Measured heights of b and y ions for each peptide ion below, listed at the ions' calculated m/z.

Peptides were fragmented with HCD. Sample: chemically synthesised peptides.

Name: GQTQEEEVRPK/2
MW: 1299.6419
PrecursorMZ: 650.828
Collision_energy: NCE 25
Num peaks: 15
147.113 8 y(1)
186.087 40 b(2)
244.166 28 y(2)
287.135 16 b(3)
400.267 36 y(3)
415.194 7 b(4)
499.335 8 y(4)
507.764 9 y(8)^2
558.288 100 y(9)^2
628.378 8 y(5)
757.420 38 y(6)
886.463 33 y(7)
1014.521 28 y(8)
1057.491 35 b(9)
1115.569 50 y(9)

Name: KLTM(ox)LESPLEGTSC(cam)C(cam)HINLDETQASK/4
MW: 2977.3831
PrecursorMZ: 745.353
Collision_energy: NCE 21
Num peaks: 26
147.113 3 y(1)
410.218 9 b(7)^2
446.225 4 y(8)^2
458.744 28 b(8)^2
515.286 6 b(9)^2
579.807 25 b(10)^2
607.602 11 y(16)^3
608.318 6 b(11)^2
650.616 12 y(17)^3
658.842 9 b(12)^2
663.331 6 y(6)
708.333 7 y(12)^2
720.661 42 y(19)^3
732.396 16 b(6)
749.672 16 y(20)^3
788.348 12 y(13)^2
819.428 60 b(7)
831.864 26 y(14)^2
882.388 26 y(15)^2
910.899 100 y(16)^2
975.420 46 y(17)^2
1029.565 19 b(9)
1031.962 7 y(18)^2
1080.488 8 y(19)^2
1158.608 6 b(10)
1215.629 6 b(11)

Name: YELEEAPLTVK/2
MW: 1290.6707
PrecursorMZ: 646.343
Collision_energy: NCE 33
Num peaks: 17
147.113 7 y(1)
246.181 7 y(2)
279.186 2 y(5)^2
293.113 100 b(2)
347.229 15 y(3)
406.197 8 b(3)
460.313 2 y(4)
500.290 1 y(9)^2
535.240 3 b(4)
557.366 53 y(5)
628.403 30 y(6)
664.282 1 b(5)
735.320 1 b(6)
757.445 41 y(7)
886.488 43 y(8)
999.572 59 y(9)
1128.615 8 y(10)

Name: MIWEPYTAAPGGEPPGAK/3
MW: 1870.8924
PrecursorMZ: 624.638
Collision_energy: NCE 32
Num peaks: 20
147.113 6 y(1)
245.132 17 b(2)
275.171 2 y(3)
372.224 7 y(4)
405.211 100 y(9)^2
431.211 3 b(3)
440.730 4 y(10)^2
469.277 56 y(5)
560.254 4 b(4)
655.341 9 y(7)
656.830 1 y(14)^2
657.307 1 b(5)
712.362 36 y(8)
809.415 56 y(9)
880.452 10 y(10)
921.417 1 b(7)
951.489 1 y(11)
992.455 1 b(8)
1052.537 1 y(12)
1063.492 1 b(9)

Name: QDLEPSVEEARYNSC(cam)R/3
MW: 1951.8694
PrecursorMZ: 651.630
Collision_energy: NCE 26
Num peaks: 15
175.119 1 y(1)
244.093 5 b(2)
357.177 4 b(3)
463.717 3 y(7)^2
486.219 3 b(4)
528.238 3 y(8)^2
592.759 5 y(9)^2
642.294 3 y(10)^2
685.810 6 y(11)^2
699.288 1 y(5)
734.336 100 y(12)^2
798.857 14 y(13)^2
855.389 18 y(6)
855.399 18 y(14)^2
912.913 7 y(15)^2

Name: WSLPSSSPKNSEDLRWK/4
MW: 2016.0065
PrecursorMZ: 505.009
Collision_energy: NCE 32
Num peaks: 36
147.113 3 y(1)
274.119 8 b(2)
301.692 46 y(4)^2
333.192 3 y(2)
359.206 4 y(5)^2
387.203 1 b(3)
423.727 1 y(6)^2
424.895 6 y(10)^3
453.905 2 y(11)^3
467.243 3 y(7)^2
482.916 1 y(12)^3
484.255 1 b(4)
485.753 1 b(9)^2
489.293 4 y(3)
511.927 4 y(13)^3
524.265 7 y(8)^2
544.278 100 y(14)^3
571.287 1 b(5)
581.972 3 y(15)^3
588.312 4 y(9)^2
602.377 15 y(4)
610.983 1 y(16)^3
624.308 1 b(16)^3
636.838 24 y(10)^2
650.812 1 b(12)^2
680.354 9 y(11)^2
717.404 8 y(5)
723.870 17 y(12)^2
767.386 37 y(13)^2
815.913 37 y(14)^2
846.447 2 y(6)
933.479 4 y(7)
1047.522 5 y(8)
1175.617 1 y(9)
1272.670 2 y(10)
1359.702 1 y(11)

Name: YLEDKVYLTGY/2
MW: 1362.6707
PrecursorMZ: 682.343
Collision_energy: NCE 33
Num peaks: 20
182.081 100 y(1)
239.103 81 y(2)
277.155 48 b(2)
340.150 30 y(3)
406.197 10 b(3)
453.234 5 y(4)
521.224 8 b(4)
591.806 3 b(10)^2
600.811 3 y(10)^2
616.298 5 y(5)
649.319 12 b(5)
748.388 44 b(6)
843.461 9 y(7)
911.451 24 b(7)
958.488 9 y(8)
1024.535 17 b(8)
1087.531 31 y(9)
1125.583 6 b(9)
1182.604 4 b(10)
1200.615 7 y(10)

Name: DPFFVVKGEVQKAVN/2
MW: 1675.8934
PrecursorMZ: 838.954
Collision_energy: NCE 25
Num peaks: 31
133.061 6 y(1)
213.087 5 b(2)
232.129 3 y(2)
303.166 3 y(3)
360.155 20 b(3)
431.261 9 y(4)
507.224 22 b(4)
559.320 5 y(5)
585.846 1 y(11)^2
606.292 30 b(5)
623.827 2 b(11)^2
658.388 4 y(6)
659.380 7 y(12)^2
687.874 12 b(12)^2
705.361 20 b(6)
723.393 60 b(13)^2
732.914 9 y(13)^2
772.927 100 b(14)^2
781.440 100 y(14)^2
787.431 3 y(7)
833.456 5 b(7)
844.452 21 y(8)
890.477 2 b(8)
972.547 14 y(9)
1019.520 6 b(9)
1071.616 13 y(10)
1118.588 6 b(10)
1170.684 7 y(11)
1246.647 6 b(11)
1317.753 3 y(12)
1374.742 3 b(12)

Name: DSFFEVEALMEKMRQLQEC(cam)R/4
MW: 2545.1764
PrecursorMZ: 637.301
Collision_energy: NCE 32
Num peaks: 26
175.119 8 y(1)
203.066 32 b(2)
335.150 16 y(2)
350.135 11 b(3)
416.882 2 y(9)^3
495.251 5 y(7)^2
503.576 4 y(11)^3
541.271 7 y(12)^3
560.771 9 y(8)^2
564.950 14 y(13)^3
592.251 3 y(4)
607.964 30 y(14)^3
624.819 19 y(9)^2
640.987 55 y(15)^3
684.001 44 y(16)^3
689.340 39 y(10)^2
733.024 61 y(17)^3
754.860 72 y(11)^2
782.046 11 y(18)^3
811.402 67 y(12)^2
833.393 6 y(6)
846.921 84 y(13)^2
911.442 100 y(14)^2
960.976 73 y(15)^2
1025.498 28 y(16)^2
1099.032 3 y(17)^2

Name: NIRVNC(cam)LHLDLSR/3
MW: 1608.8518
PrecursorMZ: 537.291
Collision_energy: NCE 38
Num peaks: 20
175.119 31 y(1)
228.134 8 b(2)
262.151 8 y(2)
299.177 7 b(5)^2
370.706 23 y(6)^2
375.235 52 y(3)
379.192 16 b(6)^2
384.235 5 b(3)
483.304 6 b(4)
490.262 75 y(4)
504.264 22 b(8)^2
560.806 5 b(9)^2
564.285 4 y(9)^2
597.347 29 b(5)
603.346 100 y(5)
618.319 20 b(10)^2
740.405 63 y(6)
748.412 5 y(12)^2
757.377 44 b(6)
870.461 56 b(7)

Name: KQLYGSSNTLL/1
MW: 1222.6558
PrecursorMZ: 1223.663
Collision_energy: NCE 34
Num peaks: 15
245.186 9 y(2)
257.161 26 b(2)
346.234 4 y(3)
370.245 68 b(3)
533.308 100 b(4)
590.330 48 b(5)
677.362 53 b(6)
691.362 7 y(7)
764.394 44 b(7)
854.425 24 y(8)
878.437 69 b(8)
967.509 13 y(9)
979.484 58 b(9)
1092.568 78 b(10)
1095.568 6 y(10)

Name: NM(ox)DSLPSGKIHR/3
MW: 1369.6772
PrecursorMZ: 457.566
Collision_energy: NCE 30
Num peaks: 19
175.119 16 y(1)
213.135 2 y(3)^2
262.086 9 b(2)
277.182 1 y(4)^2
305.693 5 y(5)^2
312.178 9 y(2)
349.209 5 y(6)^2
377.113 1 b(3)
397.735 100 y(7)^2
425.262 12 y(3)
454.277 12 y(8)^2
464.145 1 b(4)
497.793 27 y(9)^2
553.357 2 y(4)
555.307 23 y(10)^2
610.378 9 y(5)
628.824 3 y(11)^2
697.410 13 y(6)
794.463 40 y(7)

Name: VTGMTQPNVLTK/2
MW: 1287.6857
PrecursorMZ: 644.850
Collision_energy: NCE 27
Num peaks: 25
147.113 4 y(1)
201.123 26 b(2)
248.160 11 y(2)
258.145 14 b(3)
336.208 1 y(6)^2
361.245 11 y(3)
389.185 5 b(4)
400.237 1 y(7)^2
450.761 5 y(8)^2
460.313 3 y(4)
490.233 3 b(5)
516.281 3 y(9)^2
544.792 2 y(10)^2
574.356 2 y(5)
595.316 13 y(11)^2
618.292 8 b(6)
671.409 100 y(6)
799.467 16 y(7)
829.387 1 b(8)
900.515 56 y(8)
928.456 2 b(9)
1031.555 9 y(9)
1088.577 61 y(10)
1142.587 2 b(11)
1189.625 7 y(11)

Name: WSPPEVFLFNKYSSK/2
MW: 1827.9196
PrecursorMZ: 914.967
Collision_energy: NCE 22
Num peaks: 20
234.145 1 y(2)
274.119 1 b(2)
321.177 1 y(3)
484.240 1 y(4)
612.335 1 y(5)
696.335 1 b(6)
726.378 1 y(6)
729.885 1 y(12)^2
778.411 100 y(13)^2
821.927 5 y(14)^2
873.446 1 y(7)
956.488 1 b(8)
986.531 1 y(8)
1133.599 2 y(9)
1217.599 1 b(10)
1232.667 1 y(10)
1458.763 2 y(12)
1508.757 1 b(12)
1555.816 2 y(13)
1595.789 1 b(13)